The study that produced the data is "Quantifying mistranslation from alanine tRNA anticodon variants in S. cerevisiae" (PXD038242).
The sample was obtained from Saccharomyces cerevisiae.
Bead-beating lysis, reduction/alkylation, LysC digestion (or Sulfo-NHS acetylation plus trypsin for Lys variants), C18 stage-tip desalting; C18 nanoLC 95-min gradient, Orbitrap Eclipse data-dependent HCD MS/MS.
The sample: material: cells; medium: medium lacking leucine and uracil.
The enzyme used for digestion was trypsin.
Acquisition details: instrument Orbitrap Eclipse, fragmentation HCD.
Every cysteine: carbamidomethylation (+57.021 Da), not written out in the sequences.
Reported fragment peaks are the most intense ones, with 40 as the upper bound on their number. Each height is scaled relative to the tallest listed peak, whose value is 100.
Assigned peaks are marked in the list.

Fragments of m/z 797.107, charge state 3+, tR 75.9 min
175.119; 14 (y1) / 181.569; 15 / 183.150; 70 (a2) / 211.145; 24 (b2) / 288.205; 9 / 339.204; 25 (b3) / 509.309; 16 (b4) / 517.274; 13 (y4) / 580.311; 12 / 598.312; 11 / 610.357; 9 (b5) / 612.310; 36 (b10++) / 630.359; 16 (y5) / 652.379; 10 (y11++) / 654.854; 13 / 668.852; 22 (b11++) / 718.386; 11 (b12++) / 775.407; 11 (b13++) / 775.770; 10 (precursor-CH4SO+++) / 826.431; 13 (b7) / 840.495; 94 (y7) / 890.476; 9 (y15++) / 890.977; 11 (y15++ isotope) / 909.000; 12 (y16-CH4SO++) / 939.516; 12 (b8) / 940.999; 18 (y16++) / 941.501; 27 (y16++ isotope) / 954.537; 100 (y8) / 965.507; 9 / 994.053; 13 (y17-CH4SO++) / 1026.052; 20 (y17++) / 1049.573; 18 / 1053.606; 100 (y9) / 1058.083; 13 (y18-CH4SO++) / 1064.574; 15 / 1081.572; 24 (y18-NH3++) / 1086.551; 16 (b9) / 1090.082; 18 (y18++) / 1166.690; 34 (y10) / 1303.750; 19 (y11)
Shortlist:
* PIQK(ac)TSEIM(ox)HLVNPIIENVR (99%)
Formula: C105H177N29O32S | Monoisotopic mass: 2388.2835 Da | Backbone bonds with an ion: 14 of 19 | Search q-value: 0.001 | Source protein: Histidine biosynthesis trifunctional protein (HIS4, P00815) | Residues: 377-396 | Taxon: Saccharomyces cerevisiae | Precursor neutral mass: 2388.299 Da | Residues whose order the peaks leave open: P1-I2, S6-E7, P14-I15, E17-V19